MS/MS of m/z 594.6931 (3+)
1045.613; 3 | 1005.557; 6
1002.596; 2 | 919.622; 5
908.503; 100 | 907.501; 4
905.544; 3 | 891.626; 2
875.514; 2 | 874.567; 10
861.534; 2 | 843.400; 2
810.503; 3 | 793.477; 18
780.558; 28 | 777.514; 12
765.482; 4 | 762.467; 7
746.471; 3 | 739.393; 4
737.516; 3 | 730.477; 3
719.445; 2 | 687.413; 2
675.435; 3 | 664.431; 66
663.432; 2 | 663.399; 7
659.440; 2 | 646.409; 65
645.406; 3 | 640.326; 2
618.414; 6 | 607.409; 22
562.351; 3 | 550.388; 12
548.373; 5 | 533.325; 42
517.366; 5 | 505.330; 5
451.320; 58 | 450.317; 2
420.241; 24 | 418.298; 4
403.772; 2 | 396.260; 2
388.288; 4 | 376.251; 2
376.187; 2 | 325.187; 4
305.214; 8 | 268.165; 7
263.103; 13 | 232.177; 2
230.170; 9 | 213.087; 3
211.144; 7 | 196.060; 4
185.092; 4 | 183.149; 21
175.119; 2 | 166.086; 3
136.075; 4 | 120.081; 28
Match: (+304.21)-DLLFDPLGGVK(+304.21) [0.99]
PTMs: a TMTpro tag on the N-terminus and a TMTpro tag on K11; Calculated mass: 1781.0584 Da; Mass error: -0.5 ppm; Bond coverage: 10 of 10; Precursor neutral mass: 1781.057 Da
Peak identities: {"immonium F": 120.081, "internal PL-CO": 183.149, "internal DP-CO": 185.092, "internal PL": 211.144, "internal DP": 213.087, "internal FD": 263.103, "internal PLG": 268.165, "tag ion": 305.214, "internal PLGG": 325.187, "internal LFD": 376.187, "b1": 420.241, "y1": 451.320, "a2": 505.330, "b2": 533.325, "y2": 550.388, "y3": 607.409, "a3": 618.414, "b3": 646.409, "y4": 664.431, "a4": 765.482, "y5": 777.514, "b4": 793.477, "y6": 874.567, "b5": 908.503, "b6": 1005.557}

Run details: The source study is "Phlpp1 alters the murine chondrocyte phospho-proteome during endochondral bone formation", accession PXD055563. Sample origin: Mus musculus. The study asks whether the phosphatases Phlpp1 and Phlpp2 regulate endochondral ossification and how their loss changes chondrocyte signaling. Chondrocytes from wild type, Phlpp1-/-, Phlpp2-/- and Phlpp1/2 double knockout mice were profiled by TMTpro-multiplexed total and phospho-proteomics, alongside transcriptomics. Conditions of this sample: material: chondrocytes; extract: total protein (unenriched); fraction: 12. The digest was prepared with trypsin. The data come from Orbitrap Fusion Lumos.